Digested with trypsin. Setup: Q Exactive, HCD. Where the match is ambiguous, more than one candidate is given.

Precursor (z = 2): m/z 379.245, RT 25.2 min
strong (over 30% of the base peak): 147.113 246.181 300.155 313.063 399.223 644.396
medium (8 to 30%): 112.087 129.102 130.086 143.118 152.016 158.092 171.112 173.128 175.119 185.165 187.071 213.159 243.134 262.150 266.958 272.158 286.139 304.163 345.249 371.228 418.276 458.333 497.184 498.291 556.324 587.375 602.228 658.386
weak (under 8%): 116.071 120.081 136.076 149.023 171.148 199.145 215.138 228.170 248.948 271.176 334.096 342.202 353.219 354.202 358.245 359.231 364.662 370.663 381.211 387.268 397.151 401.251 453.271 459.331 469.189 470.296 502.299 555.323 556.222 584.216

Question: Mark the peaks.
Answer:
ion	m/z
y1-H2O	129.102
y1-NH3	130.086
a2	143.118
y1	147.113
b2	171.112
y2-H2O	228.170
y2	246.181
a3	272.158
b3	300.155
int. ELV	342.202
y3	345.249
int. GELV	399.223
y4	458.333
y5	587.375
y6	644.396

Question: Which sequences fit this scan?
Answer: {"IGELVVK": 0.99}

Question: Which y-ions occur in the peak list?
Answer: y1, y2, y3, y4, y5 and y6.

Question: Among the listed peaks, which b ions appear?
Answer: b2 and b3.

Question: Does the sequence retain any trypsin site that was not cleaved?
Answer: Missed sites: 0.